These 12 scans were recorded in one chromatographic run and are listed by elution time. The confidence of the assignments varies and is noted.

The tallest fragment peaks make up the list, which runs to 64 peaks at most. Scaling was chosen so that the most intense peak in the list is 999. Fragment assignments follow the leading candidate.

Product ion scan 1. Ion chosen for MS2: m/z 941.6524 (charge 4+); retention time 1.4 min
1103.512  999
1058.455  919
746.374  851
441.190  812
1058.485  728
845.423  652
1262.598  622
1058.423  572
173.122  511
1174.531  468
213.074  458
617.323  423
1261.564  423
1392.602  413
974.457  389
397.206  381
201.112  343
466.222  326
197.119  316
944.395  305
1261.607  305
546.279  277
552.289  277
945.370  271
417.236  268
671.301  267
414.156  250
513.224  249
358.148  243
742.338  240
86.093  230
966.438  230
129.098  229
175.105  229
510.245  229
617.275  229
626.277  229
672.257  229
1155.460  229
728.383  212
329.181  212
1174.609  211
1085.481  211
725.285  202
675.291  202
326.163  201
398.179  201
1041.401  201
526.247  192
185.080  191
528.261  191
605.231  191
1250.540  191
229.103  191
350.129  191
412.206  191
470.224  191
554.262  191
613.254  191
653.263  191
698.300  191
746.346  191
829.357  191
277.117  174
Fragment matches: 546.279 is y4; 617.323 is y5 +A; 746.374 is y6 +E; 845.423 is y7 +V; 1103.512 is y9 +EE; 1261.607 is y11 +SA; 470.224 is b5; 671.301 is b7 +NS; 742.338 is b8 +A; 829.357 is b9 +S; 944.395 is b10 +D; 1058.423 is b11 +N; 1041.401 is b11-NH3; 1250.540 is b13-H2O; 397.206 is internal PLAD; 526.247 is internal PLADE
Candidate: APTAENSASDNPLADEPDLDYANMSAEEVEAEIER
Chance of being right: 90%
Bond coverage: 12 of 34

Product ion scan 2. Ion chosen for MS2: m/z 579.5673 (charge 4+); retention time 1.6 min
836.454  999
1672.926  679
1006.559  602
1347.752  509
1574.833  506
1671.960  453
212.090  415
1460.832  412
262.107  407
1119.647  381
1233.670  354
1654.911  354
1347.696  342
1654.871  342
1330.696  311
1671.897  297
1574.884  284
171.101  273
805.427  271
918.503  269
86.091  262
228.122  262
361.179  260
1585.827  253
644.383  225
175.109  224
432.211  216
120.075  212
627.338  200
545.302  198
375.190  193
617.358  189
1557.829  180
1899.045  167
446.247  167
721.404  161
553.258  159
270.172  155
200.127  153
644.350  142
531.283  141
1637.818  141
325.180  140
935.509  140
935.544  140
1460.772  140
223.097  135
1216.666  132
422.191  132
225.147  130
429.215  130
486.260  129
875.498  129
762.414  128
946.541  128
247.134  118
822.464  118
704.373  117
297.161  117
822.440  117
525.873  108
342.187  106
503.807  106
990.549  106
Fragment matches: 721.404 is y5; 822.464 is y6 +T; 935.544 is y7 +I; 1119.647 is y9 +LA; 617.358 is y10^2+ +N; 1347.752 is y11 +N; 1460.832 is y12 +L; 1574.884 is y13 +N; 1671.960 is y14 +P; 836.454 is y14^2+; 1899.045 is y16 +NL; 531.283 is b5; 644.383 is b6 +L; 704.373 is y5-NH3; 805.427 is y6-NH3; 918.503 is y7-NH3; 1216.666 is y10-NH3; 1557.829 is y13-NH3; 1654.911 is y14-NH3; 627.338 is b6-NH3
Candidate: VAVFNLPNLNNLAITNYIRR
Chance of being right: 50%
Other contenders: VAVFNLPNLNNLAITNYLRR - 50%

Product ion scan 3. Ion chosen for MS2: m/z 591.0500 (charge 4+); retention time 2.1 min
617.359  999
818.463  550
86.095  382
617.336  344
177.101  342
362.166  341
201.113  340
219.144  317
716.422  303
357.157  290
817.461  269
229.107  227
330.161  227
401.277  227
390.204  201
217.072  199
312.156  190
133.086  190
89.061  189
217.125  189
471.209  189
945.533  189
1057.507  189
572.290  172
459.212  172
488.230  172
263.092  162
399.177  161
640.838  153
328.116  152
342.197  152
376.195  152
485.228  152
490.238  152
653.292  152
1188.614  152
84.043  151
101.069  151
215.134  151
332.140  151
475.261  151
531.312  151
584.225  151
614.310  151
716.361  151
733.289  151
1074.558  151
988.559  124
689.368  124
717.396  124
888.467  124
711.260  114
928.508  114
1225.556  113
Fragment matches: 617.359 is y5; 716.422 is y6 +V; 945.533 is y8 +QT; 1074.558 is y9 +E; 1188.614 is y10 +N; 362.166 is b3 +VFD; 475.261 is b4 +I; 817.461 is b7 +QIT; 928.508 is y8-NH3; 219.144 is a2; 84.043 is imm. E-H2O; 86.095 is imm. L/I; 101.069 is imm. Q
Candidate: VFDIQITDLQNEQTVSEILR
Chance of being right: 90%
Bond coverage: 8 of 19

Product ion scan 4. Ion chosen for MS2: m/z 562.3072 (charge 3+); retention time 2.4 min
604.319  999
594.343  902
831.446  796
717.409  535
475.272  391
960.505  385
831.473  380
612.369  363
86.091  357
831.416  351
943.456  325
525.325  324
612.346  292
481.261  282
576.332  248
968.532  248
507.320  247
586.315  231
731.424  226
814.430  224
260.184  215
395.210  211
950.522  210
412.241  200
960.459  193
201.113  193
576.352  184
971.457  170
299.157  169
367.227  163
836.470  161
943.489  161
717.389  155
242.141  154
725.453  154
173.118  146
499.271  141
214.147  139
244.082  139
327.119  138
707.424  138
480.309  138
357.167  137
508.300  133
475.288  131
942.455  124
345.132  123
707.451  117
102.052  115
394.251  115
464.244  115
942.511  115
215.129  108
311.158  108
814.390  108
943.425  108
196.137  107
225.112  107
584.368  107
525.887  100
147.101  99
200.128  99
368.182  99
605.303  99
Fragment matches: 475.288 is y4; 604.319 is y5 +E; 717.409 is y6 +L; 831.446 is y7 +N; 960.505 is y8 +E; 612.369 is b6; 725.453 is b7 +L; 968.532 is b9 +EN; 586.315 is y5-H2O; 814.430 is y7-NH3; 943.489 is y8-NH3; 394.251 is b4-H2O; 507.320 is b5-H2O; 707.451 is b7-H2O; 836.470 is b8-H2O; 950.522 is b9-H2O
Candidate: QLGLISLENLENTLK
Chance of being right: 85%
Bond coverage: 6 of 14

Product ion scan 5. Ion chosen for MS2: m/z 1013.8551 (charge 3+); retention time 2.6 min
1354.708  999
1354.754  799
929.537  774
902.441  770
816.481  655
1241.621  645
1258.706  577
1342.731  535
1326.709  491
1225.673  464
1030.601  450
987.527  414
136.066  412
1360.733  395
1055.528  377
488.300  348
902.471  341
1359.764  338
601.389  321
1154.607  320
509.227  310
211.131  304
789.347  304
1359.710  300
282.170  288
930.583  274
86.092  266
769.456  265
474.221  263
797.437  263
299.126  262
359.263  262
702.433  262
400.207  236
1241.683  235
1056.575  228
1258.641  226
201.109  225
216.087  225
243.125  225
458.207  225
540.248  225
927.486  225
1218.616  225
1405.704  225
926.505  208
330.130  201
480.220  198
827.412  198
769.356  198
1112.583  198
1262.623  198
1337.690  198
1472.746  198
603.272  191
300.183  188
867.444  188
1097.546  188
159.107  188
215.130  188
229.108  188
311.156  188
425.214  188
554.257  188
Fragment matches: 359.263 is y3 +LVK; 488.300 is y4 +E; 601.389 is y5 +L; 702.433 is y6 +T; 816.481 is y7 +N; 1030.601 is y9 +TL; 1258.706 is y11 +NN; 1359.764 is y12 +T; 1241.683 is y21^2+; 902.471 is b8; 1112.583 is b10 +LP; 1225.673 is b11 +L; 1354.708 is b12 +E; 1342.731 is y12-NH3; 1337.690 is b12-NH3
Candidate: ISVEESTRLPLEYYTNNTLNTLELVK
Chance of being right: 60%
Other contenders: ISVEESTRLPLEYYTNNTINTLELVK - 35%

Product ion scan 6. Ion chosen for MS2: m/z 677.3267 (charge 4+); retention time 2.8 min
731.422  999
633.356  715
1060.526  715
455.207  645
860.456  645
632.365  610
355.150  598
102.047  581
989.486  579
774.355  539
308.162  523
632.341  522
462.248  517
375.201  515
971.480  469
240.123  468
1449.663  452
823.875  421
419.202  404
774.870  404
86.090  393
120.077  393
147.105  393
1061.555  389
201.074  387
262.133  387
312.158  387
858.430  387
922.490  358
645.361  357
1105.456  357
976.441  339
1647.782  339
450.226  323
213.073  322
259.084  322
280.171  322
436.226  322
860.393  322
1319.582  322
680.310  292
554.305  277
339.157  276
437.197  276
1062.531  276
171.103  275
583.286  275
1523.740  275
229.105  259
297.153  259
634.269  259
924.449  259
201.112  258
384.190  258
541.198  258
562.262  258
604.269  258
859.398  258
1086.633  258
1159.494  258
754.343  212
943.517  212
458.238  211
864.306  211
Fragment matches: 262.133 is y2 +DK; 462.248 is y4 +SL; 632.365 is y6 +GL; 731.422 is y7 +V; 860.456 is y8 +E; 989.486 is y9 +E; 1060.526 is y10 +A; 774.355 is b13^2+; 823.875 is b14^2+ +V; 859.398 is b15^2+ +A; 308.162 is y6-NH3^2+; 971.480 is y9-H2O
Candidate: YMQENGKEPDLELVAEEVGLSLDK
Chance of being right: 90%
Bond coverage: 8 of 23

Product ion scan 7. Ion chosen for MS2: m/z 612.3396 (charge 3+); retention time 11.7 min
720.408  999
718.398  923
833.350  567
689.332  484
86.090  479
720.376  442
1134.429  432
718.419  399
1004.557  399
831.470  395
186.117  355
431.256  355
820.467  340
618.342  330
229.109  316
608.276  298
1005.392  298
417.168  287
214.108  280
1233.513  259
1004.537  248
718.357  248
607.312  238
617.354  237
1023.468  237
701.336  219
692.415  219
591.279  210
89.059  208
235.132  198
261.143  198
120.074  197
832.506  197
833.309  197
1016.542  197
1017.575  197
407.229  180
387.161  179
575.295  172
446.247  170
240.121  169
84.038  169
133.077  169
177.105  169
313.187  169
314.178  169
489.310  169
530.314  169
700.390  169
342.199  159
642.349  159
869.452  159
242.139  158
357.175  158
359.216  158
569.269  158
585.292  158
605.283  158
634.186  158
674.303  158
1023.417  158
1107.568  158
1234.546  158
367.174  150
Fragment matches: 431.256 is y4; 617.354 is y6 +SV; 718.419 is y7 +T; 607.312 is b6; 720.408 is b7 +L; 1004.557 is b10 +VNA; 314.178 is y3-H2O; 700.390 is y7-H2O
Candidate: VHAIEGLVNAITSVVQGK
Chance of being right: 90%
Bond coverage: 6 of 17

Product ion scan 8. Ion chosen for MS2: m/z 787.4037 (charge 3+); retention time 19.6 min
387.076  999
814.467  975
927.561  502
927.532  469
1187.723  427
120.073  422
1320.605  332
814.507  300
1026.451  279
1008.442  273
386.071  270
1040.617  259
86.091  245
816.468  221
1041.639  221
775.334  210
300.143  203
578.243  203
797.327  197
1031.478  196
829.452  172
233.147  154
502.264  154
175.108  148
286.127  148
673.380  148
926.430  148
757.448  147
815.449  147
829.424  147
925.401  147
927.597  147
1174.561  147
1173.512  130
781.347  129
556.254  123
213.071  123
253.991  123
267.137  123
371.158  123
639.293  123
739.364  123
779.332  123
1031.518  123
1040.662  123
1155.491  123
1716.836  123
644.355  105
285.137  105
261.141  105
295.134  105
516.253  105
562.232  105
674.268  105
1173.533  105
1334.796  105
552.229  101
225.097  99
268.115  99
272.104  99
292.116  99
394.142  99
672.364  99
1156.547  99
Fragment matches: 757.448 is y6; 814.467 is y7 +G; 927.561 is y8 +L; 1040.662 is y9 +I; 1187.723 is y10 +F; 1334.796 is y11 +F; 925.401 is b9; 1026.451 is b10 +T; 1173.533 is b11 +F; 1320.605 is b12 +F; 1716.836 is b16; 371.158 is b4-NH3; 779.332 is b8-H2O; 1008.442 is b10-H2O
Candidate: TNATHSNAQTFFILGINEILR
Chance of being right: 90%
Bond coverage: 8 of 20

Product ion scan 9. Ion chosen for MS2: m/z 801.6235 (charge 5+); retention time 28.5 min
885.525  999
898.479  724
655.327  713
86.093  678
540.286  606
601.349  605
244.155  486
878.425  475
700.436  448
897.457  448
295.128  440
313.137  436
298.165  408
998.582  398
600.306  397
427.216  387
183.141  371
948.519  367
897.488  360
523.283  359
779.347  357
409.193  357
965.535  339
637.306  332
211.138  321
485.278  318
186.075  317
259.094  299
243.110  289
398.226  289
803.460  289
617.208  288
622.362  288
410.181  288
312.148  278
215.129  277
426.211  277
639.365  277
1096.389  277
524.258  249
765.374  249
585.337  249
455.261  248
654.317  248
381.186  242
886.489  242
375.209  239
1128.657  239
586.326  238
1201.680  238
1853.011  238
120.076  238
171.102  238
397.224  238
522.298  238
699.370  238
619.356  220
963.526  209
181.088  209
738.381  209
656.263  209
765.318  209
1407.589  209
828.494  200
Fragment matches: 375.209 is y3 +MPK; 585.337 is y5 +PL; 897.488 is y8 +PTN; 427.216 is b4; 639.365 is b6 +LV; 965.535 is b10; 540.286 is y10-NH3^2+; 522.298 is b5-H2O
Candidate: ELSPLVPATGTLNPTLNPTLNPTLNPLEQAPTNPLMPK
Chance of being right: 60%

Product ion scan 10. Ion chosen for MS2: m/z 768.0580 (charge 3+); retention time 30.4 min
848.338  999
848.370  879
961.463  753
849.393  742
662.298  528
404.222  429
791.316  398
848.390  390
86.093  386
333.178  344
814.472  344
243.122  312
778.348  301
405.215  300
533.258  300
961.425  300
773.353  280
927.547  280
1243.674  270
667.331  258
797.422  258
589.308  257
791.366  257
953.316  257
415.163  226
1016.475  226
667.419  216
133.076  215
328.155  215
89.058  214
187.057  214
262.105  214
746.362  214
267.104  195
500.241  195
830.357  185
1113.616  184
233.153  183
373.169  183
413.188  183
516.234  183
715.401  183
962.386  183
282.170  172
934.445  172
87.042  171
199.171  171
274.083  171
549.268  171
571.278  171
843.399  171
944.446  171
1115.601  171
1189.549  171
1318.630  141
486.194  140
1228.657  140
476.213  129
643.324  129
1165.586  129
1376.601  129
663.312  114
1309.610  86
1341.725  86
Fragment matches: 333.178 is y3 +SAR; 404.222 is y4 +A; 533.258 is y5 +E; 662.298 is y6 +E; 791.366 is y7 +E; 848.370 is y8 +G; 961.463 is y9 +L; 1189.549 is y11 +EV; 1318.630 is y12 +E; 667.419 is b6; 814.472 is b7 +F; 927.547 is b8 +I; 1113.616 is b10 +GE; 1341.725 is b12 +EV; 516.234 is y5-NH3; 773.353 is y7-H2O; 830.357 is y8-H2O; 944.446 is y9-NH3; 86.093 is imm. L/I
Candidate: IILNVNFIGEEVLGEEEASAR
Chance of being right: 99%
Bond coverage: 12 of 20

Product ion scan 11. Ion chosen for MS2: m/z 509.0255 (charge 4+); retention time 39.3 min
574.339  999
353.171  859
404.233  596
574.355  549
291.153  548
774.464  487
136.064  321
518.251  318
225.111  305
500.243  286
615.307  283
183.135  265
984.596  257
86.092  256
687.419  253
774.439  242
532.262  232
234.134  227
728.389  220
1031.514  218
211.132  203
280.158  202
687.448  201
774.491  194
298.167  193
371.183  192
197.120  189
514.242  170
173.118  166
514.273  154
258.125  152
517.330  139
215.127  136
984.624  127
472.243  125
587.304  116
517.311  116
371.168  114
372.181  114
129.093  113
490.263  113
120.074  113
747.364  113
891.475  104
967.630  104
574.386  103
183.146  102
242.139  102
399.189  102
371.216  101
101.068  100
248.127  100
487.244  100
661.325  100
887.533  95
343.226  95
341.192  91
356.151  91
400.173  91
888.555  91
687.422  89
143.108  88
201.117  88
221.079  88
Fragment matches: 517.330 is y5; 574.355 is y6 +G; 687.422 is y7 +L; 774.464 is y8 +S; 887.533 is y9 +L; 984.596 is y10 +P; 371.183 is b3 +ELQ; 518.251 is b4 +F; 615.307 is b5 +P; 728.389 is b6 +L; 500.243 is b4-H2O; 1031.514 is b9-H2O; 490.263 is a4
Candidate: ELQFPLYGTPLSLGLIGSK
Chance of being right: 99%
Bond coverage: 10 of 18

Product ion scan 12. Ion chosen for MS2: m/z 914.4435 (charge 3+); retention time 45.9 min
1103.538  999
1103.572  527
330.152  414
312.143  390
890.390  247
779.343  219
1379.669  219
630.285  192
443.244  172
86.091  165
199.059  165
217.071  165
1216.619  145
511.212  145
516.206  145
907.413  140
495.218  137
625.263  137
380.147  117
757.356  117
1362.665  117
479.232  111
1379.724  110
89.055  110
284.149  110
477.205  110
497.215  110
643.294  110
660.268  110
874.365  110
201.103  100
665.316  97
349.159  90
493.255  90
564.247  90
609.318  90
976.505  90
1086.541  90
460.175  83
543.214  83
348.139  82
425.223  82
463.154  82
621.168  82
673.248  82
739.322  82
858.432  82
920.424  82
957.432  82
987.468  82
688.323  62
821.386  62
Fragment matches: 665.316 is y6; 779.343 is y7 +N; 907.413 is y8 +Q; 1103.538 is y10 +PV; 1216.619 is y11 +L; 1379.669 is y12 +Y; 443.244 is b4; 1362.665 is b11; 890.390 is y8-NH3; 495.218 is internal PYSF; 511.212 is internal YPYS
Candidate: DTLIYPYSFYVYLPVQNGENFAK
Chance of being right: 90%
Bond coverage: 7 of 22

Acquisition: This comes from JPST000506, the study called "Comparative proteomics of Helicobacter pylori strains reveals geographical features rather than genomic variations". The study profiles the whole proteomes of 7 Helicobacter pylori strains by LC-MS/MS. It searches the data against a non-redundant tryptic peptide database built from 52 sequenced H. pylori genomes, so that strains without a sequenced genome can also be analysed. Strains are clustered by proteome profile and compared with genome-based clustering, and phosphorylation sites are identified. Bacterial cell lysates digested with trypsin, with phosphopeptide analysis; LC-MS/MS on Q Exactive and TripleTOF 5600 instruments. Proteolysis: trypsin.